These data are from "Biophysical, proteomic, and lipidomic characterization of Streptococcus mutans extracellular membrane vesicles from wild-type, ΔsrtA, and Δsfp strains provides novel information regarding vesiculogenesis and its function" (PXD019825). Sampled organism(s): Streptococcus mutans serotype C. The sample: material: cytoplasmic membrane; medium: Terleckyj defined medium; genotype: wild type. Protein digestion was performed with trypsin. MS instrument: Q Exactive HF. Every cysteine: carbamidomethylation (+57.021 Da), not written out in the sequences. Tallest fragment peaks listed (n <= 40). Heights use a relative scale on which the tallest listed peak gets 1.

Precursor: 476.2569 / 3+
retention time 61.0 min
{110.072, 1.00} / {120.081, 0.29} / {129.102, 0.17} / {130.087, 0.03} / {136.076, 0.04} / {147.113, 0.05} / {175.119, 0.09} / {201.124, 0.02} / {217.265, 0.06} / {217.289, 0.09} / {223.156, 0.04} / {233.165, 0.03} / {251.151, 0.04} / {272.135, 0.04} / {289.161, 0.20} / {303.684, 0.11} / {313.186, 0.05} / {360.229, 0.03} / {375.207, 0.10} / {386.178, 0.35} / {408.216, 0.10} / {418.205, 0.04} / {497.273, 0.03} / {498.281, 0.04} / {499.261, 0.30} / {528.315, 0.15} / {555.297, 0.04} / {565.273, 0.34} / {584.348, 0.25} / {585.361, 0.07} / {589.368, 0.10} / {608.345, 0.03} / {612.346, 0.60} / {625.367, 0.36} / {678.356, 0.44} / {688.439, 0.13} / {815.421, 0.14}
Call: RGGDILHLFENR
Assignment confidence: very strong
Modified residues: none
Elemental formula: C62H99N21O18
Theoretical neutral mass: 1425.7477 Da
Intensity explained: 73%
Cleavages seen: 8 of 11
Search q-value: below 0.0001
Neutral mass: 1425.749 Da
Order taken from the database: R1-D4
Peak annotations:
{110.072, 1.00} = imm H / {120.081, 0.29} = imm F / {129.102, 0.17} = n/a / {130.087, 0.03} = n/a / {136.076, 0.04} = n/a / {147.113, 0.05} = n/a / {175.119, 0.09} = y1 / {201.124, 0.02} = n/a / {217.265, 0.06} = n/a / {217.289, 0.09} = n/a / {223.156, 0.04} = int(LH-CO) / {233.165, 0.03} = n/a / {251.151, 0.04} = int(LH) / {272.135, 0.04} = y2-NH3 / {289.161, 0.20} = y2 / {303.684, 0.11} = n/a / {313.186, 0.05} = n/a / {360.229, 0.03} = n/a / {375.207, 0.10} = b7 2+ / {386.178, 0.35} = b4 / {408.216, 0.10} = y6 2+ / {418.205, 0.04} = y3 / {497.273, 0.03} = n/a / {498.281, 0.04} = n/a / {499.261, 0.30} = b5 / {528.315, 0.15} = n/a / {555.297, 0.04} = n/a / {565.273, 0.34} = y4 / {584.348, 0.25} = a6 / {585.361, 0.07} = n/a / {589.368, 0.10} = n/a / {608.345, 0.03} = n/a / {612.346, 0.60} = b6 / {625.367, 0.36} = n/a / {678.356, 0.44} = y5 / {688.439, 0.13} = n/a / {815.421, 0.14} = y6
Likely co-fragmented peptide: TKVIFVIPPVNAK/3 at m/z 475.97, with y1 = 147.113, y5 = 528.315, b5 = 589.368, y6 = 625.367, b6 = 688.439